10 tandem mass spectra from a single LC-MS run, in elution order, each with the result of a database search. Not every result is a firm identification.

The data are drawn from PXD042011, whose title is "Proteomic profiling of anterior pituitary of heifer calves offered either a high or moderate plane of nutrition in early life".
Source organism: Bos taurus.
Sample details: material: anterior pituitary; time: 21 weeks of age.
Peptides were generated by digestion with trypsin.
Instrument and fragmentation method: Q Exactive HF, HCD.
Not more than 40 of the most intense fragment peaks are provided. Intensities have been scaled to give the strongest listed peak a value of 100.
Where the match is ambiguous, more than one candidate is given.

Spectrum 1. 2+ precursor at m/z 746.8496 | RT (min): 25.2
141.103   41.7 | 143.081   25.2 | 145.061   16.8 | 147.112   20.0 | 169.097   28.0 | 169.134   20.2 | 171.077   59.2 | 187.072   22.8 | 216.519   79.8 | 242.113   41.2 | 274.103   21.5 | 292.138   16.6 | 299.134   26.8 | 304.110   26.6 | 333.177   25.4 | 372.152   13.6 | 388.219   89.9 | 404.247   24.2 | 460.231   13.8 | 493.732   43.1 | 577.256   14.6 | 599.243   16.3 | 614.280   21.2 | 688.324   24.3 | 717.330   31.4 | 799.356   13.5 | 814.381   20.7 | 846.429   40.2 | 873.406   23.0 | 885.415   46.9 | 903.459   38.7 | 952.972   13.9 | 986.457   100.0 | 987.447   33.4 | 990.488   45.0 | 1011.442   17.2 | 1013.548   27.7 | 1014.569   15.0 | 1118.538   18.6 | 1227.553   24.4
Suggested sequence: SGETGASGPP(+15.99)GFVGEK
How sure: 70%
Fragment matches: b2 = 145.061, y1 = 147.112, b3 = 274.103, y3 = 333.177, y8 = 846.429, y9 = 903.459, y10 = 990.488, y12 = 1118.538

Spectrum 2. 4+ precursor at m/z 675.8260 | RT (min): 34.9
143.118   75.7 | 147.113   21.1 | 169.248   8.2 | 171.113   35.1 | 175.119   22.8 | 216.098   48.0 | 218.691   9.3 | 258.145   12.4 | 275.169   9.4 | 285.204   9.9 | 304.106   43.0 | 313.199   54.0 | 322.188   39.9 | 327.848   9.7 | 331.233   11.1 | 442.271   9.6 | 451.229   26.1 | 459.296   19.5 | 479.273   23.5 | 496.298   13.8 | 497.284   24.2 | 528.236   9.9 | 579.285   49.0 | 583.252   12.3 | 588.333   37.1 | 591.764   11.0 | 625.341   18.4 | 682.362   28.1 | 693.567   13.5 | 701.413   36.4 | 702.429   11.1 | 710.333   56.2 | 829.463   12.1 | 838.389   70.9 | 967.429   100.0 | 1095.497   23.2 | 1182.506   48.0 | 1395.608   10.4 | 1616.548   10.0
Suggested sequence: (+57.02)-RVPSQGSTEDDRQDENQIEQALK
How sure: 40%
Fragment matches: y1 = 147.113, a2 = 285.204, b2 = 313.199, y3 = 331.233, y4-NH3 = 442.271, y4 = 459.296, b4-H2O = 479.273, b4 = 497.284, y5 = 588.333, b5 = 625.341, b6 = 682.362, y6 = 701.413

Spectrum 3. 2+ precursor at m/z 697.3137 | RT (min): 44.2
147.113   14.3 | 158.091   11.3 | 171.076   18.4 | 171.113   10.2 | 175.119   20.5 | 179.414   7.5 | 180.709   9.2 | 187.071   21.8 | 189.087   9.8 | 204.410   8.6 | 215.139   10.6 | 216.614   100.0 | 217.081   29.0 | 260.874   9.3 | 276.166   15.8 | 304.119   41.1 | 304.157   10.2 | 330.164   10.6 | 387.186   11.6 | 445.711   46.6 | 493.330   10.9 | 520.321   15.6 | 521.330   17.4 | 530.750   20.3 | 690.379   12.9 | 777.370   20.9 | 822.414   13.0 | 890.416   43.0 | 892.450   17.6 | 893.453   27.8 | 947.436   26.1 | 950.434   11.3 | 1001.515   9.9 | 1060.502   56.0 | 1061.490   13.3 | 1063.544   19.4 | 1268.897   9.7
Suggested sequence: EGFP(+15.99)GP(+15.99)P(+15.99)GFMGPR
How sure: 60%
Close rivals: EGFP(+15.99)GP(+15.99)PGFM(+15.99)GPR (10%)
The fragments leave the site open.
Fragment matches for the leading candidate: y1-NH3 = 158.091, y1 = 175.119, b2 = 187.071, y8++ = 445.711, y10++ = 530.750, y7 = 777.370, y8 = 890.416, y9 = 947.436

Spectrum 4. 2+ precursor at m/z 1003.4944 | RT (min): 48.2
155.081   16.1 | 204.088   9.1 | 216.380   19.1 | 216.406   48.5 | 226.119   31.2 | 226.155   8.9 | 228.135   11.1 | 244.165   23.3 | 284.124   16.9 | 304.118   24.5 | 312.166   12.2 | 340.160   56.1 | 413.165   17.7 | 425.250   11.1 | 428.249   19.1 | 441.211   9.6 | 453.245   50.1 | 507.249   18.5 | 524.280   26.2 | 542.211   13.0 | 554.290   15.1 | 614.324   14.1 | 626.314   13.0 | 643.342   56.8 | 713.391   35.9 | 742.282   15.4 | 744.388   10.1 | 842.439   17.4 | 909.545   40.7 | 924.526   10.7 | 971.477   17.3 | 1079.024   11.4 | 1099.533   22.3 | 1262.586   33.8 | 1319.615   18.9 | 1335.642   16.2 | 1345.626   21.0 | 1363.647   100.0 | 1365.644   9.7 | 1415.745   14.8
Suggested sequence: RTNEIVEEQYTPQNLAT
How sure: 90%
Monoisotopic mass: 2004.9752 Da; Cleavage: one end was not made by the enzyme
Fragment matches: internal-PQN = 340.160, internal-TPQN = 441.211, internal-PQNL = 453.245, internal-PQNLA = 524.280, b5 = 614.324, y6-NH3 = 626.314, y6 = 643.342, b6 = 713.391, y7 = 744.388, b7 = 842.439, b8 = 971.477, b9 = 1099.533, b10 = 1262.586, b11-H2O = 1345.626, b11 = 1363.647

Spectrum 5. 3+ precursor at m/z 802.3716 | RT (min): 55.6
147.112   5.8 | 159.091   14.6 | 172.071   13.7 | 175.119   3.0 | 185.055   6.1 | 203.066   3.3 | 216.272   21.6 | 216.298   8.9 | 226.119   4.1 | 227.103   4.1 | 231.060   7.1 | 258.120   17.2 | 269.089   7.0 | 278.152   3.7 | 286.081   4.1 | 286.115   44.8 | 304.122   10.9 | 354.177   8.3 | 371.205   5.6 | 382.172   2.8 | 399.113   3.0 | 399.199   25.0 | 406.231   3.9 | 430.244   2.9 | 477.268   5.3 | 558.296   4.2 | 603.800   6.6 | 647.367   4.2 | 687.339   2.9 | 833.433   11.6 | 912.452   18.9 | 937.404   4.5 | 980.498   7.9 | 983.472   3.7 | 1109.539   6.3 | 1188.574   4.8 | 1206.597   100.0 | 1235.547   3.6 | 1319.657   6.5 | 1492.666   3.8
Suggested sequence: EASASGFRDQWWAPQEQPSAR picked at isotope +1
How sure: 75%
Fragment matches: imm. W = 159.091, y1 = 175.119, y7-H2O++ = 399.199, y4 = 430.244, y5 = 558.296, y6 = 687.339, y8 = 912.452, y9 = 983.472, b11 = 1235.547, b13 = 1492.666

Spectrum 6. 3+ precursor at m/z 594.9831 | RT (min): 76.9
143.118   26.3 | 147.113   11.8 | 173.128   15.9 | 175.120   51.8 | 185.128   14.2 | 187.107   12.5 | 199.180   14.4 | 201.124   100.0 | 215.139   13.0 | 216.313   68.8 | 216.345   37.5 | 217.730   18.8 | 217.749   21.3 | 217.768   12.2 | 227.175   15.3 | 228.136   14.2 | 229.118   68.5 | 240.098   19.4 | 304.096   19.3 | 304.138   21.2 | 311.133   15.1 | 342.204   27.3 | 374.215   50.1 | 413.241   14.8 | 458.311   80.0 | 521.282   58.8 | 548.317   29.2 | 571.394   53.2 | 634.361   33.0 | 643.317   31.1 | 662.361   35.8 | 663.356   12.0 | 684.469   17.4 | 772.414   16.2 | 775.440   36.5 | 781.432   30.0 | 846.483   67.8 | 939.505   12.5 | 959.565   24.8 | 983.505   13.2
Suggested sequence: LHATGYISSAFLFGAAR picked at isotope +1
How sure: 90%
Monoisotopic mass: 1780.9261 Da
Fragment matches: y1 = 175.120, y4 = 374.215, y5 = 521.282, y6 = 634.361, b6 = 643.317, y7 = 781.432, y9 = 939.505, b10-H2O = 983.505

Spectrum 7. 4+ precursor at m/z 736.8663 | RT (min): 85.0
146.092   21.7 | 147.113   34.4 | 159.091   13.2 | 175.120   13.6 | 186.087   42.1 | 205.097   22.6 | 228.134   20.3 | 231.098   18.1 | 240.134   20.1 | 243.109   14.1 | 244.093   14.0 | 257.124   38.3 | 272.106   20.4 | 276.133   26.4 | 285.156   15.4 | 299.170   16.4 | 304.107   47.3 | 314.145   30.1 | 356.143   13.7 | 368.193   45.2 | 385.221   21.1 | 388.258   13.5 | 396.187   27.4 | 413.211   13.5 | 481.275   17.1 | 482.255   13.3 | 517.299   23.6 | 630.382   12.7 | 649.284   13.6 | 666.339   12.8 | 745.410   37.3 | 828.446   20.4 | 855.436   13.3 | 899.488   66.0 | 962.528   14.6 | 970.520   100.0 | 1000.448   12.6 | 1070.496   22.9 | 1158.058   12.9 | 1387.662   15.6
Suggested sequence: unknown

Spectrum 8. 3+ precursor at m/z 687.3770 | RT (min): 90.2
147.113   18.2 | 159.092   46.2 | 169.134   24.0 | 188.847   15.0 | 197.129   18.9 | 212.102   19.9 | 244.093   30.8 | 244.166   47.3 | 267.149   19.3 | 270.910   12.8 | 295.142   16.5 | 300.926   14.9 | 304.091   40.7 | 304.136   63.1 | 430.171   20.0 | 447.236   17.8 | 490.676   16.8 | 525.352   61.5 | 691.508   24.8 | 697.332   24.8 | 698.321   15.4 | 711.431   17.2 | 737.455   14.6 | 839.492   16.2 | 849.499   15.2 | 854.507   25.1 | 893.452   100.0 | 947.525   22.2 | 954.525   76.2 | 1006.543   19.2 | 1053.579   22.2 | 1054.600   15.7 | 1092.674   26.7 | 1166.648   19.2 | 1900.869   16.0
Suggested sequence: RLGVVWQDVLPVNIYC(+57.02)K picked at isotope +1
How sure: 99%
Monoisotopic mass: 2058.1085 Da
Fragment matches: y1 = 147.113, imm. W = 159.092, internal-PV-CO = 169.134, internal-PV = 197.129, internal-QD = 244.093, internal-WQD = 430.171, y7++ = 447.236, b5 = 525.352, y5 = 697.332, b6 = 711.431, b7 = 839.492, y7 = 893.452, b8 = 954.525, y8 = 1006.543, b9 = 1053.579, b10 = 1166.648

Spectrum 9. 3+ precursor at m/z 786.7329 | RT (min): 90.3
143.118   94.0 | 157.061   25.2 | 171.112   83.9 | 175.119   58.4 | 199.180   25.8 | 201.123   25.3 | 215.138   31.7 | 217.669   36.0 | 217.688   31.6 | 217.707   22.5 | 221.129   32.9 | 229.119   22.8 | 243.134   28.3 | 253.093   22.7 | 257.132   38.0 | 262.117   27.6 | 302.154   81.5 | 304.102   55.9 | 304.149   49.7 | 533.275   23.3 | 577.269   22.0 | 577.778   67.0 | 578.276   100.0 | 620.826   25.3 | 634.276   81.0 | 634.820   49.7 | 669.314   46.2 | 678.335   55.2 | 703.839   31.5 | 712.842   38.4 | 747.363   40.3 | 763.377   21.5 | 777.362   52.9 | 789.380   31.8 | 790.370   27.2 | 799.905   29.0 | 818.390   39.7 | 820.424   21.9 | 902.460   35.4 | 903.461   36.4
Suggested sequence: NFSAIINPPQAC(+57.02)ILAIGASEDR picked at isotope +1
How sure: 35%
Close rivals: NFSAIINPPQ(+0.98)AC(+57.02)ILAIGASEDR (30%); NFSAIIN(+0.98)PPQAC(+57.02)ILAIGASEDR (20%)
Deamidation and a 13C precursor both add about 1 Da.
Fragment matches for the leading candidate: y1 = 175.119, b2 = 262.117, b5 = 533.275, y5 = 577.269, y5 isotope = 578.276, y6 = 634.276, y7 = 747.363, y8 = 818.390

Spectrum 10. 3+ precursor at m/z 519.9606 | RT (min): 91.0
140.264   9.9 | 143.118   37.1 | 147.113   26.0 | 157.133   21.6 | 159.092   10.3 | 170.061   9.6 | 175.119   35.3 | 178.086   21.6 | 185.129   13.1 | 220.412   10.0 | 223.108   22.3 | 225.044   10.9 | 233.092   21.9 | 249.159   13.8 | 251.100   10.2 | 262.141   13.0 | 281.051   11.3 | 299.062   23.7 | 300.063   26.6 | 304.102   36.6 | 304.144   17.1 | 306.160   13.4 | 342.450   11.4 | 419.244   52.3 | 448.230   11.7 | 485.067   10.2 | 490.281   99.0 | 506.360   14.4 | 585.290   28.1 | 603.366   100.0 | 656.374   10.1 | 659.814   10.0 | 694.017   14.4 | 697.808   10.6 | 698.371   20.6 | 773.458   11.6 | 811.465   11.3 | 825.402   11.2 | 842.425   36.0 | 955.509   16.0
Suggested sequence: (+57.02)-LKDLEEGILALMR
How sure: 50%
Close rivals: LK(+57.02)DLEEGILALMR (10%)
The fragments leave the site open.
Fragment matches for the leading candidate: a1 = 143.118, internal-LA-CO = 157.133, y1 = 175.119, internal-LA = 185.129, y2 = 306.160, y3 = 419.244, y4 = 490.281, y5 = 603.366, b7-NH3 = 825.402, b7 = 842.425, b8 = 955.509